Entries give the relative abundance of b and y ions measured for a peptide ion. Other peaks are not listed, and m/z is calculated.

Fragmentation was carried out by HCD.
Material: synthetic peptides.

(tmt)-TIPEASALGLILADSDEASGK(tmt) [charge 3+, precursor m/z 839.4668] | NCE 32
376.276 58.7% (y1)
433.297 97.8% (y2)
444.302 32.6% (b2)
520.329 100.0% (y3)
591.366 58.7% (y4)
670.397 13.0% (b4)
720.409 32.6% (y5)
741.434 26.1% (b5)
828.466 15.2% (b6)
835.436 39.1% (y6)
899.504 52.2% (b7)
922.468 54.4% (y7)
1012.588 30.4% (b8)
1037.495 80.5% (y8)
1069.609 78.3% (b9)
1108.532 93.5% (y9)
1182.693 78.3% (b10)
1221.616 43.5% (y10)
1295.777 23.9% (b11)
1408.861 15.2% (b12)

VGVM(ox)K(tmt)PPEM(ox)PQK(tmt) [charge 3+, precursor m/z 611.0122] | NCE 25
157.097 2.0% (b2)
256.166 3.0% (b3)
301.197 36.0% (y3(2+))
374.715 11.0% (y4(2+))
376.276 13.0% (y1)
380.733 26.0% (b5(2+))
403.201 7.0% (b4)
429.259 21.0% (b6(2+))
477.786 4.0% (b7(2+))
504.334 2.0% (y2)
536.289 76.0% (y7(2+))
542.307 21.0% (b8(2+))
601.387 100.0% (y3)
615.825 61.0% (b9(2+))
714.918 18.0% (y8(2+))
728.380 3.0% (b11(2+))
748.422 16.0% (y4)
760.459 35.0% (b5)
788.436 12.0% (y9(2+))
837.970 3.0% (y10(2+))
877.465 2.0% (y5)
974.518 11.0% (y6)
1071.571 21.0% (y7)
1083.607 5.0% (b8)
1230.642 7.0% (b9)

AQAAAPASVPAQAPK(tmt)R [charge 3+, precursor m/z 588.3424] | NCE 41
175.119 33.0% (y1)
200.103 80.0% (b2)
271.140 68.0% (b3)
315.218 2.0% (y3(2+))
342.177 20.0% (b4)
350.737 2.0% (y4(2+))
413.214 2.0% (b5)
498.811 68.0% (y7(2+))
548.345 10.0% (y8(2+))
591.861 18.0% (y9(2+))
627.380 16.0% (y10(2+))
629.430 12.0% (y3)
675.906 63.0% (y11(2+))
700.467 9.0% (y4)
711.425 7.0% (y12(2+))
746.943 3.0% (y13(2+))
782.462 3.0% (y14(2+))
828.525 3.0% (y5)
899.562 6.0% (y6)
996.615 100.0% (y7)
1095.684 3.0% (y8)
1182.716 6.0% (y9)
1253.753 5.0% (y10)

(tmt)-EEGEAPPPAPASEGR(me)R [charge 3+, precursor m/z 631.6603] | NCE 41
175.119 12.0% (y1)
201.632 4.0% (y3(2+))
266.154 7.0% (y4(2+))
359.213 7.0% (b1)
393.714 17.0% (y7(2+))
402.257 3.0% (y3)
429.233 1.0% (y8(2+))
477.759 6.0% (y9(2+))
488.255 8.0% (b2)
526.286 12.0% (y10(2+))
545.277 12.0% (b3)
574.812 7.0% (y11(2+))
610.331 2.0% (y12(2+))
618.332 2.0% (y5)
674.319 76.0% (b4)
689.369 2.0% (y6)
703.363 1.0% (y14(2+))
745.357 100.0% (b5)
767.884 1.0% (y15(2+))
786.422 8.0% (y7)
842.409 4.0% (b6)
857.459 3.0% (y8)
954.512 8.0% (y9)
1051.564 4.0% (y10)

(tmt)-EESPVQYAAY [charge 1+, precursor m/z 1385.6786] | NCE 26
359.213 8.0% (b1)
488.255 27.0% (b2)
575.287 50.0% (b3)
615.277 2.0% (y5)
672.340 4.0% (b4)
771.409 57.0% (b5)
811.398 12.0% (y7)
898.430 6.0% (y8)
899.467 97.0% (b6)
1027.473 2.0% (y9)
1062.531 97.0% (b7)
1133.568 100.0% (b8)
1204.605 88.0% (b9)

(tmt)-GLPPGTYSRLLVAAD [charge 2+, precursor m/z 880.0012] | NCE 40
134.045 2.0% (y1)
205.082 4.0% (y2)
287.192 100.0% (b1)
400.276 66.0% (b2)
497.328 5.0% (b3)
579.827 6.0% (b9(2+))
636.369 2.0% (b10(2+))
651.403 3.0% (b5)
680.367 4.0% (y13(2+))
692.911 6.0% (b11(2+))
752.450 10.0% (b6)
757.457 2.0% (y7)
777.964 3.0% (b13(2+))
844.489 5.0% (y8)
915.514 3.0% (b7)
1002.546 2.0% (b8)
1007.552 3.0% (y9)
1108.600 2.0% (y10)
1165.621 7.0% (y11)
1262.674 16.0% (y12)
1359.727 25.0% (y13)
1472.811 2.0% (y14)

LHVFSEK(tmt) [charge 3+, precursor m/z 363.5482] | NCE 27
251.150 32.0% (b2)
292.663 2.0% (b5(2+))
350.219 38.0% (b3)
376.276 100.0% (y1)
497.287 10.0% (b4)
505.318 18.0% (y2)
584.319 5.0% (b5)
592.350 4.0% (y3)

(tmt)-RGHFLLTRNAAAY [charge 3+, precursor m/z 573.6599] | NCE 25
182.081 94.1% (y1)
222.150 7.3% (b2(2+))
253.118 51.5% (y2)
290.679 16.2% (b3(2+))
364.214 33.8% (b4(2+))
420.756 50.0% (b5(2+))
477.298 20.6% (b6(2+))
698.412 14.7% (b10(2+))
733.931 58.8% (b11(2+))
766.384 14.7% (y7)
769.449 100.0% (b12(2+))
879.468 22.1% (y8)
992.552 10.3% (y9)
1139.621 5.9% (y10)

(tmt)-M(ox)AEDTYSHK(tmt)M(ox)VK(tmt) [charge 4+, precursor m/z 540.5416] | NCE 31
372.904 38.3% (y5(3+))
376.276 57.5% (y1)
377.206 6.4% (b1)
401.914 29.8% (y6(3+))
448.243 12.8% (b2)
456.269 19.2% (y7(3+))
475.344 19.2% (y2)
489.951 100.0% (y8(3+))
513.262 46.8% (b9(3+))
528.294 12.8% (y9(3+))
558.852 46.8% (y5(2+))
562.274 17.0% (b10(3+))
577.285 14.9% (b3)
590.761 10.6% (b8(2+))
594.987 21.3% (y11(3+))
602.368 68.1% (y6(2+))
622.380 29.8% (y3)
683.899 12.8% (y7(2+))
692.312 59.6% (b4)
793.360 48.9% (b5)
892.442 12.8% (b11(2+))
956.423 17.0% (b6)
1043.455 21.3% (b7)